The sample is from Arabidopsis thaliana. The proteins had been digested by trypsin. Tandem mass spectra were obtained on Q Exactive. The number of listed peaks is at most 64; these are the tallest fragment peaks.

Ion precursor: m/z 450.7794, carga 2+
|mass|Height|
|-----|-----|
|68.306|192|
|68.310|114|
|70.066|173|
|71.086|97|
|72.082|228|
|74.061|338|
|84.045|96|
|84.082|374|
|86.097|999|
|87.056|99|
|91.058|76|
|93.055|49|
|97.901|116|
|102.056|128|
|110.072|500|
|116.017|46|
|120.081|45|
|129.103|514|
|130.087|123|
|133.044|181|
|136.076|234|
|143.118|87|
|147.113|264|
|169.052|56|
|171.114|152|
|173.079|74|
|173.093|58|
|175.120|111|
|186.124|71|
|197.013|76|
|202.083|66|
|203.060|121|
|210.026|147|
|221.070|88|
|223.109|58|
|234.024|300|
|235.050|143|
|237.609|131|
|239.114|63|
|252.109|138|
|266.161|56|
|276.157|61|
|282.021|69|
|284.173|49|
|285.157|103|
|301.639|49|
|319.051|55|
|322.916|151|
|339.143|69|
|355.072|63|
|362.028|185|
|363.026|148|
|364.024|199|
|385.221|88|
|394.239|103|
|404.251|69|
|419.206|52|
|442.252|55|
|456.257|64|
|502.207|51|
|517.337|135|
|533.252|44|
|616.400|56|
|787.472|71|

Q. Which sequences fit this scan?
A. LGNVIKEK (confident)

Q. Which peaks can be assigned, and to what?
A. y(1) +K 147.113, y(2) +E 276.157, y(3) +K 404.251, y(4) +I 517.337, y(5) +V 616.400, y(7) +GN 787.472, y(7)^2 394.239, b(2) +LG 171.114, b(3) +N 285.157, y(1)-H2O 129.103, y(1)-NH3 130.087, a(2) 143.118, imm. V 72.082, imm. E-H2O 84.045, imm. K-NH3 84.082, imm. L/I 86.097, imm. N 87.056, imm. E 102.056

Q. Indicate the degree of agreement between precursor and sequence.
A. Error in ppm: +0.3 (calculated m/z 450.7793).

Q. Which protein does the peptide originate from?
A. Probable nucleolar protein 5-2 (NOP5-2, Q9MAB3), residues 93 to 100.

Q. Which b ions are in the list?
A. b2 and b3.

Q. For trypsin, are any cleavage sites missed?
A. 1 missed: after K6.